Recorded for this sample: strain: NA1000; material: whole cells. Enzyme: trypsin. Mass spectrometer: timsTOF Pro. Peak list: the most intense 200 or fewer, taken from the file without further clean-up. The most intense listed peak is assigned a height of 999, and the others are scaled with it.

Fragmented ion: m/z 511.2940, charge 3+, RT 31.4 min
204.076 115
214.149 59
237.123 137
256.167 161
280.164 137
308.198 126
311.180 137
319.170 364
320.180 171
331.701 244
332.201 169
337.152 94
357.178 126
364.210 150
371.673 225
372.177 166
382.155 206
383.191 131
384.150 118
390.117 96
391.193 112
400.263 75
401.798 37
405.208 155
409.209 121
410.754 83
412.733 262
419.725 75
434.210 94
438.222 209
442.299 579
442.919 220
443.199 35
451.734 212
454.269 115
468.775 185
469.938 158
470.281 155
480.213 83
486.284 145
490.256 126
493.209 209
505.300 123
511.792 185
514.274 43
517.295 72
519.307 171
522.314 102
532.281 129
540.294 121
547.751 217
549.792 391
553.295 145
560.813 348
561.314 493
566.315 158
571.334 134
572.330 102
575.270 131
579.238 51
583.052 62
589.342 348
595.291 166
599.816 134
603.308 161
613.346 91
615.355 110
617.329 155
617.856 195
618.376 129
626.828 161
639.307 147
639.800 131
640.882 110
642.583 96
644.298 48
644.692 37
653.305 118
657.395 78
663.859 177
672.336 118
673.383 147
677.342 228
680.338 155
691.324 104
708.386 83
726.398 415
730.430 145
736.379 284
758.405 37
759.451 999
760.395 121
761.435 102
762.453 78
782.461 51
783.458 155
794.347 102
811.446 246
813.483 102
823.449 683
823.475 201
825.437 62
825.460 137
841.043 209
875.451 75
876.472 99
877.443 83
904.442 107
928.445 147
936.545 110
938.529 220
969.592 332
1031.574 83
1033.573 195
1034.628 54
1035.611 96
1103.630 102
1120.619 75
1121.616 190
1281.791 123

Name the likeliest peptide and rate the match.
1. AVQISPLPHM[Oxidation]PVVK - 99%

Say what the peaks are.
442.299 y4, 468.775 y8^2, 505.300 precursor-H2O^3, 517.295 y9^2, 560.813 y10^2, 589.342 y5, 726.398 y6, 759.451 y7-CH4SO, 823.449 y7, 936.545 y8, 969.592 y9-CH4SO, 1033.573 y9, 1120.619 y10